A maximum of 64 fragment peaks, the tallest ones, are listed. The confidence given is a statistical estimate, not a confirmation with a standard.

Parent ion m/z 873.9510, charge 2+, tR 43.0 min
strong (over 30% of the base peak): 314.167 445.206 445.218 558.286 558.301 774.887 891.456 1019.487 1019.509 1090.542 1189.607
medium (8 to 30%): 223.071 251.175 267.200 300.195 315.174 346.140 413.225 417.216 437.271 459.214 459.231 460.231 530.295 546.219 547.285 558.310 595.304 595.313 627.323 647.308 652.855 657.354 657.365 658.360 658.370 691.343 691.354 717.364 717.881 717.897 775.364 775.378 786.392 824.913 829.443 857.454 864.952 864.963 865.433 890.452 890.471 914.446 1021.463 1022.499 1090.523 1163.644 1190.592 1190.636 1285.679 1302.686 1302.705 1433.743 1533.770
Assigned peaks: y7 (890.452), y8 +E (1019.509), y9 +A (1090.542), y10 +V (1189.607), y10^2 (595.304), y11 +I (1302.686), y12 +M (1433.743), y12^2 (717.364), y13^2 +D (774.887), b3 +VVD (314.167), b4 +M (445.206), b5 +I (558.301), b6 +V (657.365), b8 +AE (857.454), y6-17 (786.392), y11-17 (1285.679), a4 (417.216), p-18^2 (864.952), p-17^2 (865.433)
Assignment: VVDMIVAESLEEREK (confidence 0.99)
Chemical formula: C74H127N19O27S; Error: +0.3 ppm; Explained intensity: 46%; Protein match: pyruvate, phosphate dikinase (NEF87_001511, A0ABY6HRP1); Protein positions: 578-592; Species: Candidatus Lokiarchaeum; Order not shown by the fragments: S9-K15

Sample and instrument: The sample was sourced from Candidatus Lokiarchaeum ossiferum. Sample conditions: material: formaldehyde-crosslinked cell lysate; treatment: anti-Lokiactin antibody pull-down; extract: immunoprecipitation, on-bead digest. Enzymatic digestion was performed using trypsin. The spectra were recorded on timsTOF HT.